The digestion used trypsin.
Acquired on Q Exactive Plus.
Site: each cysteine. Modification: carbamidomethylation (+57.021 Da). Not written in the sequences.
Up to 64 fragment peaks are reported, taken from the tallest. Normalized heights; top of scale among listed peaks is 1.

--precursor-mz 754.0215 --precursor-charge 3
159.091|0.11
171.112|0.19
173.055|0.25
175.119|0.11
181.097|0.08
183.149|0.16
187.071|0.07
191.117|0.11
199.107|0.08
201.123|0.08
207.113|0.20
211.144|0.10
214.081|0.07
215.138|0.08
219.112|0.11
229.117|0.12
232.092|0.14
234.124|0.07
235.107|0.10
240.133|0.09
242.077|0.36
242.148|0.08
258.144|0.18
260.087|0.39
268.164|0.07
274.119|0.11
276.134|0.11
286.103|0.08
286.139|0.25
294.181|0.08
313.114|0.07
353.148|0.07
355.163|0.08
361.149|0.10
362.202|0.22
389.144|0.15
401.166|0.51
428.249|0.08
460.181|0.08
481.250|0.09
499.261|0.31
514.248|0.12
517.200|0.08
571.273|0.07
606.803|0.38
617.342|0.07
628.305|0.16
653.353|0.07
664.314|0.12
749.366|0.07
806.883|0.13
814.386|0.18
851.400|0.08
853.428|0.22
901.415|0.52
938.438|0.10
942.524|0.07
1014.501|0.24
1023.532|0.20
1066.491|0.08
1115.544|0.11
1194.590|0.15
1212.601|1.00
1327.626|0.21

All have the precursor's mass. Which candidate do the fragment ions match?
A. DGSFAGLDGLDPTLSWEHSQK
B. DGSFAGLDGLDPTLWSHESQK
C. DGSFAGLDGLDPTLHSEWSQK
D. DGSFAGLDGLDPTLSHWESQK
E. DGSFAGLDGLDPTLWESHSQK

A, DGSFAGLDGLDPTLSWEHSQK. Matched fragment ions of the b and y series: 15 for A, 13 for B, 12 for C, 13 for D and 13 for E.

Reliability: 99%
Peak labels: y_10 = 1212.601; y_7 = 901.415; internal-DGLD = 401.166; b_3 = 260.087; y_10++ = 606.803; b_3-H2O = 242.077; y_4 = 499.261; b_2 = 173.055; internal-GLD = 286.139; y_8 = 1014.501; y_3 = 362.202; y_11 = 1327.626; internal-SF-CO = 207.113; internal-GL = 171.112; y_6 = 814.386; y_2-NH3 = 258.144; y_5 = 628.305; y_10-H2O = 1194.590; b_4-H2O = 389.144; a_3 = 232.092; y_14++ = 806.883; y_11++ = 664.314; internal-LD = 229.117; internal-FA-CO = 191.117; internal-SW = 274.119; internal-FA = 219.112; internal-FAG = 276.134; y_9 = 1115.544; immonium W = 159.091; internal-SF = 235.107; y_4-H2O = 481.250; internal-PT = 199.107; b_6-H2O = 517.200; internal-AGL = 242.148; b_5-H2O = 460.181; internal-PT-H2O = 181.097; internal-TL = 215.138; internal-LS = 201.123; y_13++ = 749.366